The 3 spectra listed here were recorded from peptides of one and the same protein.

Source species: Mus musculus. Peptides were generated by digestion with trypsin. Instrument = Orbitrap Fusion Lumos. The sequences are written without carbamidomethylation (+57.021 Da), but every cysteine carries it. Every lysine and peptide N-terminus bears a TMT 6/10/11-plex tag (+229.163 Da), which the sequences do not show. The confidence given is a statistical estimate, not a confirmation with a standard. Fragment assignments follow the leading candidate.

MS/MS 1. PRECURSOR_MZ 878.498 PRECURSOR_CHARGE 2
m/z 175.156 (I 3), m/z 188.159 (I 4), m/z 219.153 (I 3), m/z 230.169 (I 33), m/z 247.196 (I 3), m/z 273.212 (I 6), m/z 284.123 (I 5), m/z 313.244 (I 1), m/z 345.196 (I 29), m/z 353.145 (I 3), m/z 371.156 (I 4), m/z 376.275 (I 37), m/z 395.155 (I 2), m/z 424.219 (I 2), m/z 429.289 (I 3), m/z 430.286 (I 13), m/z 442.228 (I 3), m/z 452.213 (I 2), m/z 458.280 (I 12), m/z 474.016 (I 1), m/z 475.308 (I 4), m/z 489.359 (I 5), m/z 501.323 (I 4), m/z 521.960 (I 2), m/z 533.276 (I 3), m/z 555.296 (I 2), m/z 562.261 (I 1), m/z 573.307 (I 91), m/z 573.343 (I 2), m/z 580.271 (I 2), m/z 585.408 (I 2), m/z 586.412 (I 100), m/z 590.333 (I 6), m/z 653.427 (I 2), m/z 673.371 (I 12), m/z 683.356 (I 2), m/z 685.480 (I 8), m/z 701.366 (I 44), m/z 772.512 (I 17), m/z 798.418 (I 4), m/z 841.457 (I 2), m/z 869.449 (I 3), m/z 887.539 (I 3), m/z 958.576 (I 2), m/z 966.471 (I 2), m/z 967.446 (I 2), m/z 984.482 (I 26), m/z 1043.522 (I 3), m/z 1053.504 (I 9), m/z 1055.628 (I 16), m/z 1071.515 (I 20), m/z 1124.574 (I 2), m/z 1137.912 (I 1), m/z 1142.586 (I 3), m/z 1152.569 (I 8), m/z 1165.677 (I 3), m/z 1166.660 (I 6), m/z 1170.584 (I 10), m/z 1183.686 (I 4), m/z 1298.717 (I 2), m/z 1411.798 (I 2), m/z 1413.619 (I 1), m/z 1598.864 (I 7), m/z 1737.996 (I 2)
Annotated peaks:
ion	m/z
y1	376.275
y2	489.359
y3	586.412
y4	685.480
y5	772.512
y6	887.539
y7	958.576
y8	1055.628
y9	1183.686
y10	1298.717
y11	1411.798
b1	345.196
b2	458.280
b3	573.307
b4	701.366
b5	798.418
b6	869.449
b7	984.482
b8	1071.515
b9	1170.584
y9-H2O	1165.677
y9-NH3	1166.660
b3-H2O	555.296
b4-H2O	683.356
b7-H2O	966.471
b8-H2O	1053.504
b9-H2O	1152.569
a2	430.286
a4	673.371
a6	841.457
a8	1043.522
a9	1142.586
internal-PAD	284.123
internal-PADS	371.156
tag ion	230.169
Top hit: DLDQPADSVPLK
Reliability: secure, 99%

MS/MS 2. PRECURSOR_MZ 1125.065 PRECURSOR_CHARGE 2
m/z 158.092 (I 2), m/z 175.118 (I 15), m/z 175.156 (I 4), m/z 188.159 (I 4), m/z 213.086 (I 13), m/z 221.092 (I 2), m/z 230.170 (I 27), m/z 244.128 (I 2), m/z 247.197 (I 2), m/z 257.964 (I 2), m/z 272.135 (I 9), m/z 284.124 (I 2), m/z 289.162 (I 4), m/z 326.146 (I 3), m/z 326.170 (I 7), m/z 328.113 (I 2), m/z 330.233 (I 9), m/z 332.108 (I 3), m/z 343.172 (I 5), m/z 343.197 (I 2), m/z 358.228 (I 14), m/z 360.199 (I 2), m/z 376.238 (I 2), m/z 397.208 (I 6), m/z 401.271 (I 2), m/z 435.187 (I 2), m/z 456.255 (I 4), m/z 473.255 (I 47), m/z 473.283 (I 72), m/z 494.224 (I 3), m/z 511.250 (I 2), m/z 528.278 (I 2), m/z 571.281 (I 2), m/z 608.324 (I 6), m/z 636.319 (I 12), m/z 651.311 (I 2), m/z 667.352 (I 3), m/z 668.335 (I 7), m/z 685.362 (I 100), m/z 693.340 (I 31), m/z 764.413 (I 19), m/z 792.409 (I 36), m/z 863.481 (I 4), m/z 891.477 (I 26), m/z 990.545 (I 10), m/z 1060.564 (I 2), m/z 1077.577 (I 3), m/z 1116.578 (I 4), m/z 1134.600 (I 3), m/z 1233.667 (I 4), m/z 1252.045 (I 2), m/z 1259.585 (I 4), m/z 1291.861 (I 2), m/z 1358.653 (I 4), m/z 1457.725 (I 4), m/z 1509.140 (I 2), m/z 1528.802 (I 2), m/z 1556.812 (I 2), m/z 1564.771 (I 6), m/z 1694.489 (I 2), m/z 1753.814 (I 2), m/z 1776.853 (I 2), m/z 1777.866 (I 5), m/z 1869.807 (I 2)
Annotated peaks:
ion	m/z
y1	175.118
y2	289.162
y3	360.199
y4	473.283
y6	685.362
y12	1259.585
y13	1358.653
y14	1457.725
b1	358.228
b2	473.255
b3	636.319
b4	693.340
b5	792.409
b6	891.477
b7	990.545
b8	1077.577
b9	1134.600
b10	1233.667
b13	1564.771
b15	1776.853
y1-NH3	158.092
y2-NH3	272.135
y3-NH3	343.172
y4-NH3	456.255
y5-NH3	571.281
y6-H2O	667.352
y6-NH3	668.335
b9-H2O	1116.578
a1	330.233
a3	608.324
a5	764.413
a6	863.481
internal-DP	213.086
internal-YG	221.092
internal-VSG	244.128
internal-PDL	326.170
internal-DPD	328.113
internal-SED	332.108
internal-VVSG	343.197
internal-PDLA	397.208
internal-DYGV	435.187
internal-PDLAN	511.250
tag ion	230.170
Top hit: QDYGVVVSGVSEDPDLANR
Reliability: secure, 99%

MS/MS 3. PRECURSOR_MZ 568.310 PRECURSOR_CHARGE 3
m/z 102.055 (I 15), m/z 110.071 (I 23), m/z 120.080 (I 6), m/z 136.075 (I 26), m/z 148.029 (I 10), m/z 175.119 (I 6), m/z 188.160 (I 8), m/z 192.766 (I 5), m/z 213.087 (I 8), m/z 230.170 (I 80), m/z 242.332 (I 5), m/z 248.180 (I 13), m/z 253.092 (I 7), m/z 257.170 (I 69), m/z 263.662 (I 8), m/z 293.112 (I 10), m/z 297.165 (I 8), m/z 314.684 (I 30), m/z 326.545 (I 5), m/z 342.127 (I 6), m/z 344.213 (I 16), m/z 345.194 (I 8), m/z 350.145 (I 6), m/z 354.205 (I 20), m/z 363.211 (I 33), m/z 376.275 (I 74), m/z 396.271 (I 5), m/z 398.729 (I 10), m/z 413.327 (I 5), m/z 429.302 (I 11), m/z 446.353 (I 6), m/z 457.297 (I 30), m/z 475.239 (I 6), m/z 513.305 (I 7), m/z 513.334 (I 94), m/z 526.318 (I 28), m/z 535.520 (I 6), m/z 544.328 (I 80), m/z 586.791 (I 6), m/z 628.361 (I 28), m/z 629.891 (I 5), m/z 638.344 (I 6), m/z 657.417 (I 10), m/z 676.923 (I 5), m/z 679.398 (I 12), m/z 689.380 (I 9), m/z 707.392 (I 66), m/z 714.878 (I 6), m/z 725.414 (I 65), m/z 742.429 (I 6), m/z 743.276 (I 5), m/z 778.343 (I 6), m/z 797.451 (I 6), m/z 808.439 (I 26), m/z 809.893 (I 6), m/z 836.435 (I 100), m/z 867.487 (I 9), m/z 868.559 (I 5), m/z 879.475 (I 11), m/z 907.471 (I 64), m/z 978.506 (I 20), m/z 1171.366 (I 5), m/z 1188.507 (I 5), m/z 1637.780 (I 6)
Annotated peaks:
ion	m/z
y1	376.275
y2	513.334
y2++	257.170
y3	628.361
y3++	314.684
y4	725.414
y4++	363.211
y5++	398.729
y6	867.487
b1	344.213
b2	457.297
b3	544.328
b4	707.392
b5	836.435
b6	907.471
b7	978.506
y4-H2O++	354.205
b3-H2O	526.318
b4-H2O	689.380
a2	429.302
a4	679.398
a5	808.439
a6	879.475
internal-PD	213.087
internal-DH	253.092
internal-YE	293.112
internal-PDH	350.145
immonium E	102.055
immonium H	110.071
immonium Y	136.075
tag ion	230.170
Top hit: NLSYEAAPDHK
Reliability: secure, 99%

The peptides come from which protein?
Cadherin-16 (Cdh16, O88338).

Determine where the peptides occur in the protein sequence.
NLSYEAAPDHK (519-529), QDYGVVVSGVSEDPDLANR (682-700), DLDQPADSVPLK (816-827).

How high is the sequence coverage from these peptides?
Sequence coverage: 42/830 residues, 5%.